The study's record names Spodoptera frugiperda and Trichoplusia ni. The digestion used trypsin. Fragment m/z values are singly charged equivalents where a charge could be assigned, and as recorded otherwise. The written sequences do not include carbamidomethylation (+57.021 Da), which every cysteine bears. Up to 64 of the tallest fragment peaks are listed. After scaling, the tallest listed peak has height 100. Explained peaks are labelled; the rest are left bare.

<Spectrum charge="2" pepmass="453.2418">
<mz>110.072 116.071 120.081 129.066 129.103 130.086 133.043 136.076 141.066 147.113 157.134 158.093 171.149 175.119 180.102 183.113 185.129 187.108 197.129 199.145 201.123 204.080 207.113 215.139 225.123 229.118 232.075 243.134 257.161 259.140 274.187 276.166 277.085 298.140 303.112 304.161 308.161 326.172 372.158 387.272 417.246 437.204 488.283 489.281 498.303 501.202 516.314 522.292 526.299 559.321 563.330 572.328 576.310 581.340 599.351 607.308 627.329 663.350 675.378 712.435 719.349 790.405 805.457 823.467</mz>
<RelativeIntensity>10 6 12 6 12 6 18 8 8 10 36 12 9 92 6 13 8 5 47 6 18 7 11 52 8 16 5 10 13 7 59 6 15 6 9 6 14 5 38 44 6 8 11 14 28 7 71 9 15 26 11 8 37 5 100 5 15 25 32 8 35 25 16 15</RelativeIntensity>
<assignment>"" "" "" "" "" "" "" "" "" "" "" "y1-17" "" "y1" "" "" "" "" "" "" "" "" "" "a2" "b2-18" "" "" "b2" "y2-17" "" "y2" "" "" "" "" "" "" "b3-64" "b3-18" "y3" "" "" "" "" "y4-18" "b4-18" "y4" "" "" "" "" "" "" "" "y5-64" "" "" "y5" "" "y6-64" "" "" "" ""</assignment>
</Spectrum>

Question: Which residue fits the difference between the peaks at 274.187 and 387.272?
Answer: The spacing of 113.085 matches leucine or isoleucine (L/I), whose residue mass is 113.084.

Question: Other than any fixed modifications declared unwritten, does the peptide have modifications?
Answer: Yes, the following: oxidation on M3.

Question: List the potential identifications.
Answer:
#1 ELM(ox)EIVR, probability 85%
#2 EIM(ox)EIVR, probability 15%
These differ only by I and L, which have the same mass.

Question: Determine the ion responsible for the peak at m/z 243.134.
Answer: The ion b2 accounts for m/z 243.134: the first 2 residues (EL), charge 1+.

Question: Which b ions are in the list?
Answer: b2.